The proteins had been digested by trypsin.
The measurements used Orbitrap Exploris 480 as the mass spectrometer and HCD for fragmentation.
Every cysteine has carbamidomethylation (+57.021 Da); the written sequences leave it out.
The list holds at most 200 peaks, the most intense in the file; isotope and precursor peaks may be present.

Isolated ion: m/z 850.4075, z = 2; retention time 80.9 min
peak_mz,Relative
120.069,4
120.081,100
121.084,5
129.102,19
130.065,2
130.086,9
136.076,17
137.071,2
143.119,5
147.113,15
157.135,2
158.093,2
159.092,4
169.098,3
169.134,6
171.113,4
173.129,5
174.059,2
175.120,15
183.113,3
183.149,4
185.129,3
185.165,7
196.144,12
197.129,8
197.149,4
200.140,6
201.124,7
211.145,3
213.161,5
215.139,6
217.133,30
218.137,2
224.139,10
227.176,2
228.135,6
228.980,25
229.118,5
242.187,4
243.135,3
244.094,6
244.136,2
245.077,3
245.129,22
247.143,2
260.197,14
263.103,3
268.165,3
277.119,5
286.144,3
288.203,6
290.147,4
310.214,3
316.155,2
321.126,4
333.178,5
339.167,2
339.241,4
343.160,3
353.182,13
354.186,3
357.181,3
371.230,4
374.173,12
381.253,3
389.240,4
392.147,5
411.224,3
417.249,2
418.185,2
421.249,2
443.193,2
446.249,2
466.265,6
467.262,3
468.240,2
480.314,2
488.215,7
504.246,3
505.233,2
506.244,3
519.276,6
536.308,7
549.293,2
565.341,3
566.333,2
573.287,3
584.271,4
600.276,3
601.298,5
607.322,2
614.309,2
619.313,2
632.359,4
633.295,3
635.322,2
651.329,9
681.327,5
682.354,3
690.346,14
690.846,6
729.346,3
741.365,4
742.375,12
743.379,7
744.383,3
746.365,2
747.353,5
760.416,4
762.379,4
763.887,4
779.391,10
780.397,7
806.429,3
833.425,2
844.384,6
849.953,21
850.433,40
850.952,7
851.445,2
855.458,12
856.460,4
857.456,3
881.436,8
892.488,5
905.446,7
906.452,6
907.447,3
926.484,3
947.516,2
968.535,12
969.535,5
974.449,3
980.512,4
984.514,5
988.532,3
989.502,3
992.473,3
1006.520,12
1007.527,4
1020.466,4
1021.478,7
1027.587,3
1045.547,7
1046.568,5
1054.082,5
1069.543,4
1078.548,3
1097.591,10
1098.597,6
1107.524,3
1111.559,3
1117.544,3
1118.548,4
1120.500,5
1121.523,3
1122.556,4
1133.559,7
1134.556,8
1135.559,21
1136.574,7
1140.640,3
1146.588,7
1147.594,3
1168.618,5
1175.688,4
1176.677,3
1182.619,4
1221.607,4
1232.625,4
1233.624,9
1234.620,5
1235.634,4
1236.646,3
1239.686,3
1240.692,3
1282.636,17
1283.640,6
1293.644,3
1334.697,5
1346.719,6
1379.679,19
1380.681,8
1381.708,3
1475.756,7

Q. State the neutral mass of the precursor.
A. Mass (neutral) 1698.800 Da, computed as (m/z − 1.00728) × 2.

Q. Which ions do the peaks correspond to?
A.
147.113 y1
260.197 y2
389.240 y3
536.308 y4
651.329 y5
779.391 y6
892.488 y7
1006.520 y8
1135.559 y9
1282.636 y10
1379.679 y11
690.346 y11^2
763.887 y12^2
174.059 b1
321.126 b2
418.185 b3
129.102 y1-18
130.086 y1-17
242.187 y2-18
371.230 y3-18
519.276 y4-17
762.379 y6-17
989.502 y8-17
1117.544 y9-18
1118.548 y9-17
633.295 y10-17^2
681.327 y11-18^2
374.173 internal PFE
392.147 internal DFE
488.215 internal PFEN
504.246 internal FENL
505.233 internal DFEI
601.298 internal PFENL
120.081 immonium F
121.084 immonium F 13C
690.846 y11^2 13C
780.397 y6 13C
1007.527 y8 13C
1283.640 y10 13C
1380.681 y11 13C

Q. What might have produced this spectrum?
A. {"[Acetyl]-MFPFENLQDFEIK": "99%"}

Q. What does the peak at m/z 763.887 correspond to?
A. Peak m/z 763.887 -> y12^2: the last 12 residues (FPFENLQDFEIK), charge 2+.

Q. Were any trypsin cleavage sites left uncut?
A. Zero.

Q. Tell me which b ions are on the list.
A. b1, b2 and b3.

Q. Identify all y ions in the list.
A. y1, y2, y3, y4, y5, y6, y7, y8, y9, y10, y11 and y12.